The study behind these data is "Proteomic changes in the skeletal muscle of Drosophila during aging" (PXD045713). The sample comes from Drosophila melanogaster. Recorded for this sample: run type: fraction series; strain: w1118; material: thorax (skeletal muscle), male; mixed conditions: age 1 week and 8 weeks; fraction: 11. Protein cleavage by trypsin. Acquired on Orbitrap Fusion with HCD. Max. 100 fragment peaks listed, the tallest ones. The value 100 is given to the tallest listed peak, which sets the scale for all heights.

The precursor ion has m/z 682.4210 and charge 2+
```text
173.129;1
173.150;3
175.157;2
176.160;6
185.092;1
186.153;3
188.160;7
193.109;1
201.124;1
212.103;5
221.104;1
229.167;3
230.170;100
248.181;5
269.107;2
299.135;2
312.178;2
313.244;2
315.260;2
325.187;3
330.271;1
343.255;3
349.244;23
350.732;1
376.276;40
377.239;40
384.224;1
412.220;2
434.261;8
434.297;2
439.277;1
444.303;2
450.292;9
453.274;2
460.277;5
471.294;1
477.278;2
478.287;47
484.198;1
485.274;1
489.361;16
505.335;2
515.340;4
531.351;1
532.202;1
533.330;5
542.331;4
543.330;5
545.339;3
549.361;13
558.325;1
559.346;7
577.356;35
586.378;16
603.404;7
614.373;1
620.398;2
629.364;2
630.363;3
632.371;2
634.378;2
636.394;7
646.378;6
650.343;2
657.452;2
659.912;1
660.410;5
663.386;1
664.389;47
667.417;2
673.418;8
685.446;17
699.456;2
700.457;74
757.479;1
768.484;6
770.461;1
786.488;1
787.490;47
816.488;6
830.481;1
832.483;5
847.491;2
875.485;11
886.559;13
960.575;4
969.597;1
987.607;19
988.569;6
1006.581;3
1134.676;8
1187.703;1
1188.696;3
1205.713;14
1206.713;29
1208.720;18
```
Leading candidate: (+229.16)-FTVSPNLK(+229.16)
How sure: 99%
Calculated mass: 1362.8277 Da
Mass error: -0.2 ppm
Neutral mass: 1362.827 Da
Stretches of unproven order: none
Peaks accounted for:
  173.13 int. TV-CO
  185.09 int. SP
  201.12 int. TV
  212.10 int. PN
  230.17 tag ion
  299.14 int. SPN
  325.19 int. PNL
  349.24 a1
  350.73 y4²⁺
  376.28 y1
  377.24 b1
  412.22 int. SPNL
  450.29 a2
  460.28 b2-H2O
  478.29 b2
  489.36 y2
  549.36 a3
  559.35 b3-H2O
  577.36 b3
  586.38 y3-NH3
  603.40 y3
  636.39 a4
  646.38 b4-H2O
  664.39 b4
  673.42 prec-H2O²⁺
  700.46 y4
  770.46 y5-NH3
  787.49 y5
  847.49 a6
  875.49 b6
  886.56 y6
  960.58 a7
  969.60 y7-H2O
  987.61 y7
  988.57 b7